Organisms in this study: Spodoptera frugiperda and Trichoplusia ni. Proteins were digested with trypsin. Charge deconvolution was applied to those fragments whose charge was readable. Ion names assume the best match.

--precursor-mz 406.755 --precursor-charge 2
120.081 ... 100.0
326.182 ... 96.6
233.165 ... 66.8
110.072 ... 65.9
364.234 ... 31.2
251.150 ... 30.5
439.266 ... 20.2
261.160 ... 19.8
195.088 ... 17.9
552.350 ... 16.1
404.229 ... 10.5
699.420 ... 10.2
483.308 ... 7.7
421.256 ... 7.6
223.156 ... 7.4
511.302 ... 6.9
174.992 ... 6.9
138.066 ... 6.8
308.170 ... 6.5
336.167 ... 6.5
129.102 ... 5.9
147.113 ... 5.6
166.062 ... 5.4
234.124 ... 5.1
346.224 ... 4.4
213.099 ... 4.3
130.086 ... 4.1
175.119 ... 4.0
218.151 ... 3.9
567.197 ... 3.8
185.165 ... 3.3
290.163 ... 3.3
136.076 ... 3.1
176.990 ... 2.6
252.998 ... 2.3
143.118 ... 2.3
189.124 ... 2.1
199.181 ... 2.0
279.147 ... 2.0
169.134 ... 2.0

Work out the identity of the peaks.
189.124: y_2 +GL | 326.182: y_3 +H | 439.266: y_4 +L | 552.350: y_5 +I | 699.420: y_6 +F | 261.160: b_2 +LF | 308.170: y_3-H2O | 421.256: y_4-H2O | 233.165: a_2 | 195.088: int. HG | 223.156: int. LH-CO | 251.150: int. LH | 364.234: int. ILH | 511.302: int. FILH | 110.072: immonium H | 120.081: immonium F

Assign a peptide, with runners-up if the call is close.
#1 LFILHGL (0.95)
#2 IFLLHGL (0.05)